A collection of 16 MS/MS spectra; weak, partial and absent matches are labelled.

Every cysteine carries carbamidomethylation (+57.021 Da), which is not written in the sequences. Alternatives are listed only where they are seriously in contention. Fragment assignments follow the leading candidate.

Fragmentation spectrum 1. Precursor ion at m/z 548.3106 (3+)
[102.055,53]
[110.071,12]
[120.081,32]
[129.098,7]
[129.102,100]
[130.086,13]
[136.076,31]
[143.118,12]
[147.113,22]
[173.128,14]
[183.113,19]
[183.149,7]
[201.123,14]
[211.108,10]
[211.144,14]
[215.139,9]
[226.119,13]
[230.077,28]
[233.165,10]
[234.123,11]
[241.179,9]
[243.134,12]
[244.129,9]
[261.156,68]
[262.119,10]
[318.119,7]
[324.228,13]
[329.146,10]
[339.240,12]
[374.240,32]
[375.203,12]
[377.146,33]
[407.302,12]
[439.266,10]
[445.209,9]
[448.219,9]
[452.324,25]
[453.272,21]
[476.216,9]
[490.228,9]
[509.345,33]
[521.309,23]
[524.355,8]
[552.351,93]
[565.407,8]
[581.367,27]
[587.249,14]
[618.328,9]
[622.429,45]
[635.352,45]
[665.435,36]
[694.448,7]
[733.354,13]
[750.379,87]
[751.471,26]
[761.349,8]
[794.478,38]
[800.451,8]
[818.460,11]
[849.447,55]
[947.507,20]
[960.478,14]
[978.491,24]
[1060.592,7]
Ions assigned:
| m/z | ion |
|---|---|
| 147.113 | y1 +K |
| 261.156 | y2 +N |
| 374.240 | y3 +I |
| 521.309 | y4 +F |
| 635.352 | y5 +N |
| 750.379 | y6 +D |
| 849.447 | y7 +V |
| 978.491 | y8 +E |
| 129.102 | y1-H2O |
| 130.086 | y1-NH3 |
| 244.129 | y2-NH3 |
| 618.328 | y5-NH3 |
| 733.354 | y6-NH3 |
| 960.478 | y8-H2O |
| 324.228 | int PLL |
| 329.146 | int VDN |
| 339.240 | int LKP |
| 375.203 | int NFI |
| 377.146 | int DNF |
| 452.324 | int LKPL |
| 453.272 | int PLLE |
| 476.216 | int VDNF |
| 490.228 | int DNFI |
| 102.055 | imm. E |
| 120.081 | imm. F |
ID: [Acetyl]-GLKPLLEVDNFINK via the M+1 peak - 99%

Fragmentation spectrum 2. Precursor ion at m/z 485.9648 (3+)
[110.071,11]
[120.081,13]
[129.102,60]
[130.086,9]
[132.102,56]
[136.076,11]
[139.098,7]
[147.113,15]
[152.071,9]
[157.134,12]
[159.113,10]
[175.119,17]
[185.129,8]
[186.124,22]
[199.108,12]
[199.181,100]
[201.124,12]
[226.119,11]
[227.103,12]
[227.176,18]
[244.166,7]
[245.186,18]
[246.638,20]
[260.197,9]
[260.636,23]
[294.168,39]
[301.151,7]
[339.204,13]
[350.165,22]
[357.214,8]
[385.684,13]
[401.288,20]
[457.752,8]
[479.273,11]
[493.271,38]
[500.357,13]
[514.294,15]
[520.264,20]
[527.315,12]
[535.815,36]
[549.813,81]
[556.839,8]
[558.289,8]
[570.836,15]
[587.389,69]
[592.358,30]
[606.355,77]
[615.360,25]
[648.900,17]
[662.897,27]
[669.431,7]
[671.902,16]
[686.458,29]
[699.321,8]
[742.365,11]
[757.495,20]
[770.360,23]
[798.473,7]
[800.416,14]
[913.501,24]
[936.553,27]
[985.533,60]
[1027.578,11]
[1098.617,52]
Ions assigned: no ion series assigned
ID: unidentified

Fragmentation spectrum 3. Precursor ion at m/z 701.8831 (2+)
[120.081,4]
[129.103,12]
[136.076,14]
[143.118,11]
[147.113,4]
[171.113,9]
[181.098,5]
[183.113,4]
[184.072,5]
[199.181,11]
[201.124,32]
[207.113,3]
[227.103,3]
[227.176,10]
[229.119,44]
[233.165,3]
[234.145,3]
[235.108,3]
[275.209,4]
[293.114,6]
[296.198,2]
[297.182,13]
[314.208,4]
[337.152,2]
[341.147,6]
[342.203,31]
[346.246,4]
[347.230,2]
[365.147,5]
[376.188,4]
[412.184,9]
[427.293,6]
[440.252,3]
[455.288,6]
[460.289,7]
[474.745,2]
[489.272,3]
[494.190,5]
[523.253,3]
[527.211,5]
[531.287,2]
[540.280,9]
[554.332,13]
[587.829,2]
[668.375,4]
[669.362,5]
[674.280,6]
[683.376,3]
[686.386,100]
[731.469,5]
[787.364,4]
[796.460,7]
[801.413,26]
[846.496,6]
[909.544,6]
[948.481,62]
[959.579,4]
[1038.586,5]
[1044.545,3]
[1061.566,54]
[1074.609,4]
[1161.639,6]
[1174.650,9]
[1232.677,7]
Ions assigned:
| m/z | ion |
|---|---|
| 147.113 | y1 +K |
| 275.209 | y2 +K |
| 346.246 | y3 +A |
| 460.289 | y4 +N |
| 686.386 | y6 +PE |
| 801.413 | y7 +D |
| 948.481 | y8 +F |
| 474.745 | y8²⁺ |
| 1061.566 | y9 +L |
| 531.287 | y9²⁺ |
| 1174.650 | y10 +I |
| 587.829 | y10²⁺ |
| 229.119 | b2 +N[Deamidated]L |
| 342.203 | b3 +I |
| 455.288 | b4 +L |
| 129.103 | y1-H2O |
| 668.375 | y6-H2O |
| 669.362 | y6-NH3 |
| 1044.545 | y9-NH3 |
| 201.124 | a2 |
| 314.208 | a3 |
| 427.293 | a4 |
| 199.181 | int LI-CO |
| 227.103 | int PE |
| 227.176 | int LI |
| 341.147 | int PEN |
| 376.188 | int LFD |
| 412.184 | int PENA |
| 489.272 | int ILFD |
| 540.280 | int PENAK |
| 120.081 | imm. F |
ID: N[Deamidated]LILFDPENAKK - 99%

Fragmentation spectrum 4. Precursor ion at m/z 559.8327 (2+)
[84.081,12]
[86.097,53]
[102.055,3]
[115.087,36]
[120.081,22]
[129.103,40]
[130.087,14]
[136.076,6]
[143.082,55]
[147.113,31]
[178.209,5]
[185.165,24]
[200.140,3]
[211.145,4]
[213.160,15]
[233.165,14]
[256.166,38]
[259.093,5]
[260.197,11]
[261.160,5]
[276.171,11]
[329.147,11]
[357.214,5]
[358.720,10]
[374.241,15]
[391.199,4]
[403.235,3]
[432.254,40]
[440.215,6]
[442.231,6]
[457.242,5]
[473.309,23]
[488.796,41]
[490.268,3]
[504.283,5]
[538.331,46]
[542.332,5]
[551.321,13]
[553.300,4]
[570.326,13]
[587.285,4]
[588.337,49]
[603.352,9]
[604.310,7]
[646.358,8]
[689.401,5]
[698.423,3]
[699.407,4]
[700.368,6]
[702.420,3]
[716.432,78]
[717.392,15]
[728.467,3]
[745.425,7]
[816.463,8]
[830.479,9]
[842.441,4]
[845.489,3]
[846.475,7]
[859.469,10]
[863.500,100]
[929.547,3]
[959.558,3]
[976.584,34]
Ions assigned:
| m/z | ion |
|---|---|
| 147.113 | y1 +K |
| 260.197 | y2 +I |
| 374.241 | y3 +N |
| 473.309 | y4 +V |
| 588.337 | y5 +D |
| 716.432 | y6 +K |
| 358.720 | y6²⁺ |
| 863.500 | y7 +F |
| 432.254 | y7²⁺ |
| 976.584 | y8 +L |
| 488.796 | y8²⁺ |
| 129.103 | y1-H2O |
| 130.087 | y1-NH3 |
| 357.214 | y3-NH3 |
| 570.326 | y5-H2O |
| 698.423 | y6-H2O |
| 699.407 | y6-NH3 |
| 845.489 | y7-H2O |
| 846.475 | y7-NH3 |
| 959.558 | y8-NH3 |
| 233.165 | int LF-CO |
| 261.160 | int LF |
| 276.171 | int FK |
| 329.147 | int DVN |
| 391.199 | int FKD |
| 442.231 | int DVNI |
| 457.242 | int KDVN |
| 490.268 | int FKDV |
| 504.283 | int LFKD |
| 84.081 | imm. K-NH3 |
| 86.097 | imm. L/I |
| 120.081 | imm. F |
ID: [Acetyl]-VLFKDVNIK via the M+1 peak - 90%

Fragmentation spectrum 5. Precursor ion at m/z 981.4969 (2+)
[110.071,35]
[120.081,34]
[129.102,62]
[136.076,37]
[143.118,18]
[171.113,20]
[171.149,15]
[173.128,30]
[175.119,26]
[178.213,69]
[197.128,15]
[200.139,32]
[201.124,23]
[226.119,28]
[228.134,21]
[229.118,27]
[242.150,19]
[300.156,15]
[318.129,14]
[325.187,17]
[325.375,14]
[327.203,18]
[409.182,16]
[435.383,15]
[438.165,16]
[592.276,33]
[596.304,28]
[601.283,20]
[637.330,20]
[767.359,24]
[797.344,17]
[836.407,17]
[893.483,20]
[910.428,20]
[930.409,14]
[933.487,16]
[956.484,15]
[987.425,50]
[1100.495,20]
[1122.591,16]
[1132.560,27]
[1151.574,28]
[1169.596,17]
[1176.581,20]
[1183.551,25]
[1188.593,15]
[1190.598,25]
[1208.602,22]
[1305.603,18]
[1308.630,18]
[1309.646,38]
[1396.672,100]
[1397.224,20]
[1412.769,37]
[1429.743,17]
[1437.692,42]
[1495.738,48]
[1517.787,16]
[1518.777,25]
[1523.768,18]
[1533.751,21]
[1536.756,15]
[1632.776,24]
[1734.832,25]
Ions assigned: no ion series assigned
ID: no peptide assigned

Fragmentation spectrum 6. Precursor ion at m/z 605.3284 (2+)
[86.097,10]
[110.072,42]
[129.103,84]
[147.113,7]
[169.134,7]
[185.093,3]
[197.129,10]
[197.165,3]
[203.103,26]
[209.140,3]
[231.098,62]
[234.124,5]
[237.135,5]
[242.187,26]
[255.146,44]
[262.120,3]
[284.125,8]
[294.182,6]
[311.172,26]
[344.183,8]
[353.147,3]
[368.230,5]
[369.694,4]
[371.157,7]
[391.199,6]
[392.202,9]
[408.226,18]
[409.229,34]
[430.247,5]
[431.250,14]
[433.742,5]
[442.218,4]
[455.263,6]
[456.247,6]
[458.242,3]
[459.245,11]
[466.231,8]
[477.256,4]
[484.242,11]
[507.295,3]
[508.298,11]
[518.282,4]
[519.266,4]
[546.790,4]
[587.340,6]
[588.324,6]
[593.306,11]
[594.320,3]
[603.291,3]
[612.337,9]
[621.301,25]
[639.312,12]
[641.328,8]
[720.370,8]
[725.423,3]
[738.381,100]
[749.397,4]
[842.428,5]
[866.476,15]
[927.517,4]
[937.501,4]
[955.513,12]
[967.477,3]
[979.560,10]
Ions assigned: no ion series assigned
ID: none found

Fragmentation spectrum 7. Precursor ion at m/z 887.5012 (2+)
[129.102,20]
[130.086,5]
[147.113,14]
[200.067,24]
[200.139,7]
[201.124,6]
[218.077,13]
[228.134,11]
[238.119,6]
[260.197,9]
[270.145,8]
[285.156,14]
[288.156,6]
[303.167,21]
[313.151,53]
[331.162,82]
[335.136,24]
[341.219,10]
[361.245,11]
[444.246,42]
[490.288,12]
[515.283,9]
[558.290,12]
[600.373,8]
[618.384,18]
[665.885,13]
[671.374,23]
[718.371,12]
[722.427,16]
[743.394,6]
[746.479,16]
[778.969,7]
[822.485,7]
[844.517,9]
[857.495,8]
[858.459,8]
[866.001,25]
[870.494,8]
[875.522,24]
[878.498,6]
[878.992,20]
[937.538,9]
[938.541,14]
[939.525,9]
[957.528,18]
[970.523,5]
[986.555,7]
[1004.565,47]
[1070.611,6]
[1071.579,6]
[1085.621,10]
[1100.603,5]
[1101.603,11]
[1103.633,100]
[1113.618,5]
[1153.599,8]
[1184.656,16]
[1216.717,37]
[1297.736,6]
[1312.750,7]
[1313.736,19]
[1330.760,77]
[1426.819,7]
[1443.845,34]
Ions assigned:
| m/z | ion |
|---|---|
| 147.113 | y1 +K |
| 260.197 | y2 +L |
| 361.245 | y3 +T |
| 490.288 | y4 +E |
| 618.384 | y5 +K |
| 746.479 | y6 +K |
| 875.522 | y7 +E |
| 1004.565 | y8 +E |
| 1103.633 | y9 +V |
| 1216.717 | y10 +I |
| 1330.760 | y11 +N |
| 665.885 | y11²⁺ |
| 1443.845 | y12 +L |
| 722.427 | y12²⁺ |
| 778.969 | y13²⁺ +L |
| 822.485 | y14²⁺ +S |
| 129.102 | y1-H2O |
| 130.086 | y1-NH3 |
| 600.373 | y5-H2O |
| 986.555 | y8-H2O |
| 1085.621 | y9-H2O |
| 1312.750 | y11-H2O |
| 1313.736 | y11-NH3 |
| 1426.819 | y12-NH3 |
| 878.498 | prec-NH3²⁺ |
| 200.139 | int LN-CO |
| 201.124 | int SL |
| 228.134 | int LN |
| 341.219 | int LLN |
| 515.283 | int EEKK |
| 878.992 | prec-NH3²⁺ 13C |
ID: [Acetyl]-SSLLNIVEEKKETLK via the M+1 peak - 90%

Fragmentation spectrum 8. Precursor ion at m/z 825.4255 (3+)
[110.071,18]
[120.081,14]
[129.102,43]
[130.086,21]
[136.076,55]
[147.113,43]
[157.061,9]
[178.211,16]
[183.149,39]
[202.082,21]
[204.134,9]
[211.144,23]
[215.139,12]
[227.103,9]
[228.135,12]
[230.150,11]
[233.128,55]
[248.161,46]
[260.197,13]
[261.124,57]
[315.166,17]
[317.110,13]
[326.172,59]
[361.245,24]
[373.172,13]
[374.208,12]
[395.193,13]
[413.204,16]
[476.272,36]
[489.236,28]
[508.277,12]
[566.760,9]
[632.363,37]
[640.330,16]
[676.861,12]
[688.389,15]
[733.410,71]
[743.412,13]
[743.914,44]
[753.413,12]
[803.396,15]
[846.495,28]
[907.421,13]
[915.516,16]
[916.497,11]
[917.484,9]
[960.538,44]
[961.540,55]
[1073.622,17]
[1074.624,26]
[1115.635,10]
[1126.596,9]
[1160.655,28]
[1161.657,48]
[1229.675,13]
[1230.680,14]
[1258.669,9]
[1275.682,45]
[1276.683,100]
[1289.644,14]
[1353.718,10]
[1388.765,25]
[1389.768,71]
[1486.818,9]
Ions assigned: no ion series assigned
ID: no peptide assigned

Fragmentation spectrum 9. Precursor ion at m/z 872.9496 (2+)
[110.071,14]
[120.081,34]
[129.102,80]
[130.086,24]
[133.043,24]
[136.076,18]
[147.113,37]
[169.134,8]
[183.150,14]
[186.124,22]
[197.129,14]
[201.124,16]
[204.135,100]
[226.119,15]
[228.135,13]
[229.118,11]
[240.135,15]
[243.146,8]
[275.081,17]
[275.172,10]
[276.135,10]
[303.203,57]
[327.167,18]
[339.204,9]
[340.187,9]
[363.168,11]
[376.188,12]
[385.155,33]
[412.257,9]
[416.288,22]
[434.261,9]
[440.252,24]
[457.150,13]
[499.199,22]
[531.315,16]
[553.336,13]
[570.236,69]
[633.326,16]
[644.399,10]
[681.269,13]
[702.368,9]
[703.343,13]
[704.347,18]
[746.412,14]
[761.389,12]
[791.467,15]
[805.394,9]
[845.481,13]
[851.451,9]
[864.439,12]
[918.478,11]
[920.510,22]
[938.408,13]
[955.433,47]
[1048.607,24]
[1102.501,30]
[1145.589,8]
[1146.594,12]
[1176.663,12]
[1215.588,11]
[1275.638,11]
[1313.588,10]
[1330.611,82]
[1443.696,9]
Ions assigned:
| m/z | ion |
|---|---|
| 147.113 | y1 +K |
| 204.135 | y2 +G |
| 303.203 | y3 +V |
| 416.288 | y4 +L |
| 531.315 | y5 +N[Deamidated] |
| 644.399 | y6 +L |
| 201.124 | b2 +SI |
| 129.102 | y1-H2O |
| 130.086 | y1-NH3 |
| 186.124 | y2-H2O |
| 240.135 | b3-H2O |
| 864.439 | prec-NH3²⁺ |
| 276.135 | int GFA |
| 457.150 | int GFAT[Phospho] |
| 120.081 | imm. F |
ID: SIGFAT[Phospho]PFVTLN[Deamidated]LVGK - 80%

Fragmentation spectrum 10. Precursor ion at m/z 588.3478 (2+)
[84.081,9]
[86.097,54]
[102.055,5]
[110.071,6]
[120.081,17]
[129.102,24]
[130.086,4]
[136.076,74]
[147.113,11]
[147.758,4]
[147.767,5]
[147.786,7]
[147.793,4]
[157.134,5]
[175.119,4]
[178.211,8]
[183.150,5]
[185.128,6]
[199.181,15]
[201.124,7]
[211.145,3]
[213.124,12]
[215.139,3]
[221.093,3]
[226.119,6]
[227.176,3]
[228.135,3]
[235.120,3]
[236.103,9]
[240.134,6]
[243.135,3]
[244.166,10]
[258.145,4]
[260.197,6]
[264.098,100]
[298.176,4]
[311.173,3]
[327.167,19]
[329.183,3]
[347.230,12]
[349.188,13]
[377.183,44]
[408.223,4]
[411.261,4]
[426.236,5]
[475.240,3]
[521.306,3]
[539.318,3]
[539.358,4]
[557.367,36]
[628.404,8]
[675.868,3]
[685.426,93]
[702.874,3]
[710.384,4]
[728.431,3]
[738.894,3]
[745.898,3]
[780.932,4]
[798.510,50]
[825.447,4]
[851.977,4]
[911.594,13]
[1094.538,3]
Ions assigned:
| m/z | ion |
|---|---|
| 147.113 | y1 +K |
| 260.197 | y2 +L |
| 347.230 | y3 +S |
| 557.367 | y5 +PL |
| 628.404 | y6 +A |
| 685.426 | y7 +G |
| 798.510 | y8 +I |
| 911.594 | y9 +L |
| 129.102 | y1-H2O |
| 130.086 | y1-NH3 |
| 539.358 | y5-H2O |
| 183.150 | int PL-CO |
| 199.181 | int LI-CO |
| 201.124 | int LS |
| 211.145 | int PL |
| 226.119 | int GAP |
| 227.176 | int LI |
| 298.176 | int PLS |
| 411.261 | int PLSL |
| 84.081 | imm. K-NH3 |
| 86.097 | imm. L/I |
| 136.076 | imm. Y |
ID: [Acetyl]-GYLIGAPLSLK via the M+2 peak - 90%

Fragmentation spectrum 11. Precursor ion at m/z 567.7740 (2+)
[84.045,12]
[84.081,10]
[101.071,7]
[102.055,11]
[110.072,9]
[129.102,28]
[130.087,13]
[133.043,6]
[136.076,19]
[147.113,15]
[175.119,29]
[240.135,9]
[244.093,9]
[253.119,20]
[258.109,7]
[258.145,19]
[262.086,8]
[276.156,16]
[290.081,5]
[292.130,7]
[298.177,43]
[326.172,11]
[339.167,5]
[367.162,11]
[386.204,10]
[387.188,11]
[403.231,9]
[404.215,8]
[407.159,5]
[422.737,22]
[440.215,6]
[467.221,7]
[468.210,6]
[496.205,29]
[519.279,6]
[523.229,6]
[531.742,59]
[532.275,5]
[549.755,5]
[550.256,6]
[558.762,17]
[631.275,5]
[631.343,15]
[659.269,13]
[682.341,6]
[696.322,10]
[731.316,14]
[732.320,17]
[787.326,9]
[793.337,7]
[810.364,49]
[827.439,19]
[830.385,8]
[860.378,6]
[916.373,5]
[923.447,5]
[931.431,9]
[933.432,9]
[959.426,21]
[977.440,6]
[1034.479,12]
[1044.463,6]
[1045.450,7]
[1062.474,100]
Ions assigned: no ion series assigned
ID: no peptide assigned

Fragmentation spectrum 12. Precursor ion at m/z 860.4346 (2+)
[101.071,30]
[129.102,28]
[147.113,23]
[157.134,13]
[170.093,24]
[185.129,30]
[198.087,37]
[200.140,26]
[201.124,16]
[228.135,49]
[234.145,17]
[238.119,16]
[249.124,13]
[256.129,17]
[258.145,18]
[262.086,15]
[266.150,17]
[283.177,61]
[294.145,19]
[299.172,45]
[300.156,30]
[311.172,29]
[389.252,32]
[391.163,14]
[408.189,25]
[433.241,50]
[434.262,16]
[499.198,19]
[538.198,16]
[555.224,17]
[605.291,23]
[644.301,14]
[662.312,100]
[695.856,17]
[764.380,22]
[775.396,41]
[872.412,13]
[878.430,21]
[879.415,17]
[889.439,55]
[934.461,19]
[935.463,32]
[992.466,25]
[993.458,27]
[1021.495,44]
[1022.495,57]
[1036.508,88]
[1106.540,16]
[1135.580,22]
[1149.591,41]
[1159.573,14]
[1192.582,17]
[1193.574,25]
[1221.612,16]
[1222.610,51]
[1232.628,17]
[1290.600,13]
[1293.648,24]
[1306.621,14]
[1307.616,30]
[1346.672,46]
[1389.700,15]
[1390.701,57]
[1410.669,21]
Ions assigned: no ion series assigned
ID: not identified

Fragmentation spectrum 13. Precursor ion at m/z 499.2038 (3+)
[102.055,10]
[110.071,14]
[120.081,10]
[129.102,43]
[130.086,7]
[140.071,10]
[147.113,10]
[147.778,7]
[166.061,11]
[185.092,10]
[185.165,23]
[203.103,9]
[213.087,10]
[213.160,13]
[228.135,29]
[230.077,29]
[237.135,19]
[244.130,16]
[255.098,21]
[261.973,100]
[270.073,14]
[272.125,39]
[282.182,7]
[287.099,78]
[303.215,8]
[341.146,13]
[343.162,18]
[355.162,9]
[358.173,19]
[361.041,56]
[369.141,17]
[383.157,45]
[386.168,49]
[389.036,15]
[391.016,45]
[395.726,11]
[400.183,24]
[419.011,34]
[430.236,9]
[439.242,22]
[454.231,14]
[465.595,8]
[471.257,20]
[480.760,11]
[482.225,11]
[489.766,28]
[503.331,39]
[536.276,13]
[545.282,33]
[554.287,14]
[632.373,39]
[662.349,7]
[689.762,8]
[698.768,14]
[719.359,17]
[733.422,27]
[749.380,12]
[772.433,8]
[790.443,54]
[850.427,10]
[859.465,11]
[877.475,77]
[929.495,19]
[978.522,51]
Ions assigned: no ion series assigned
ID: no peptide assigned

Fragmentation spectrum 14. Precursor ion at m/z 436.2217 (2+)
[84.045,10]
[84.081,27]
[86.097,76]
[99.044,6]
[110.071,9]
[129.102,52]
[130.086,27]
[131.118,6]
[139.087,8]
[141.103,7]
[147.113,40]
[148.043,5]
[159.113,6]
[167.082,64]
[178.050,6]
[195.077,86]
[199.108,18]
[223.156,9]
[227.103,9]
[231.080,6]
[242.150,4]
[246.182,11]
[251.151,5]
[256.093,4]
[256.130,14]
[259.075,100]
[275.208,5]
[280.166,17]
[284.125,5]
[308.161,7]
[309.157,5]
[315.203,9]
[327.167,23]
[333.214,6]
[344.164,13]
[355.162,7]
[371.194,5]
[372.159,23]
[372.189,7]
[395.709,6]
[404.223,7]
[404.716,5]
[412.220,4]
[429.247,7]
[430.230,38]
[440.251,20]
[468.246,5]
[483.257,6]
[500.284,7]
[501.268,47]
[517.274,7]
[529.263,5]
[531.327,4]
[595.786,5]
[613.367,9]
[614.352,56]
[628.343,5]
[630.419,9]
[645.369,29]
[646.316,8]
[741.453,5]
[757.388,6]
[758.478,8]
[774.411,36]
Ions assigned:
| m/z | ion |
|---|---|
| 147.113 | y1 +K |
| 275.208 | y2 +K |
| 372.159 | y6²⁺ |
| 129.102 | y1-H2O |
| 130.086 | y1-NH3 |
| 645.369 | y6-H3PO4 |
| 412.220 | b4-H3PO4 |
| 315.203 | a3 |
| 84.081 | imm. K-NH3 |
ID: KVN[Deamidated]S[Phospho]SKK - 75% or KVN[Deamidated]SS[Phospho]KK - 15%
Positional isomers that this scan does not fully resolve.

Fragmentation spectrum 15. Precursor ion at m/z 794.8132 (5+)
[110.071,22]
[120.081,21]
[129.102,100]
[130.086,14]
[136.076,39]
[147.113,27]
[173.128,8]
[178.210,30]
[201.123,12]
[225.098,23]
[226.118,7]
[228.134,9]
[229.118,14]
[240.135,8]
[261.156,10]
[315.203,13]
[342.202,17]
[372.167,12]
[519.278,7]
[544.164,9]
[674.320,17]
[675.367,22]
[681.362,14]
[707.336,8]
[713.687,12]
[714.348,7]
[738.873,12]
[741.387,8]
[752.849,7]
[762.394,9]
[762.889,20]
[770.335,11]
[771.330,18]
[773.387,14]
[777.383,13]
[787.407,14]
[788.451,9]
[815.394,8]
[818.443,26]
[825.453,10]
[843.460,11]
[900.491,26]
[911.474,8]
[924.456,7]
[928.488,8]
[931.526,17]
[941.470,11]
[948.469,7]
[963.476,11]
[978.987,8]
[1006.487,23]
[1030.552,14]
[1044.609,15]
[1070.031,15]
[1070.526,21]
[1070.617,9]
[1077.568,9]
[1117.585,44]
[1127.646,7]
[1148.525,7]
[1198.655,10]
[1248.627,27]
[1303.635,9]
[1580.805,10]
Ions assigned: no ion series assigned
ID: not identified

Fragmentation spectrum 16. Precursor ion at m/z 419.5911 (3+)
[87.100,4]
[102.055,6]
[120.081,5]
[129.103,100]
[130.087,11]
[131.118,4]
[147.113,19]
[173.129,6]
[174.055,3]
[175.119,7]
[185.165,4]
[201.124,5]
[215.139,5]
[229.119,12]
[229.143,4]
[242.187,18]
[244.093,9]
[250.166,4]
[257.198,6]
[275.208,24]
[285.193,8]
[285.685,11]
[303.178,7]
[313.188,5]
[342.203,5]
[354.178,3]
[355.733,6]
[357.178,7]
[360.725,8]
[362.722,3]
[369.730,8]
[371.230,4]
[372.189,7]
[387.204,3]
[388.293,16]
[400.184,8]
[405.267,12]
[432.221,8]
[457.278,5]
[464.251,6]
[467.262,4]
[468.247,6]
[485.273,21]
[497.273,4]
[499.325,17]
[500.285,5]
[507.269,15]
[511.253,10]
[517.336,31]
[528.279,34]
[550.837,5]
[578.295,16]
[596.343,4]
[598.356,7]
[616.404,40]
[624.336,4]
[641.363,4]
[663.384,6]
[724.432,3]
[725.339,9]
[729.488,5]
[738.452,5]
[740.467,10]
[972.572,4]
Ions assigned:
| m/z | ion |
|---|---|
| 147.113 | y1 +K |
| 275.208 | y2 +K |
| 388.293 | y3 +I |
| 517.336 | y4 +E |
| 616.404 | y5 +V |
| 729.488 | y6 +I |
| 972.572 | y8 +NE |
| 550.837 | y9²⁺ +K |
| 129.103 | y1-H2O |
| 130.087 | y1-NH3 |
| 257.198 | y2-H2O |
| 499.325 | y4-H2O |
| 250.166 | y4-H2O²⁺ |
| 342.203 | int EIV |
| 354.178 | int KNE-H2O |
| 357.178 | int NEI |
| 371.230 | int EIK |
| 372.189 | int KNE |
| 485.273 | int KNEI |
| 102.055 | imm. E |
ID: [Acetyl]-LKNEIVEIKK via the M+1 peak - 75% or [Acetyl]-LKN[Deamidated]EIVEIKK - 15%
The 1 Da shift has two readings: isotope or deamidation.

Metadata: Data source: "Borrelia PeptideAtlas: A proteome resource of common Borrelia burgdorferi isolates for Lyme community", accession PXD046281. The biological source of the sample is Borreliella burgdorferi.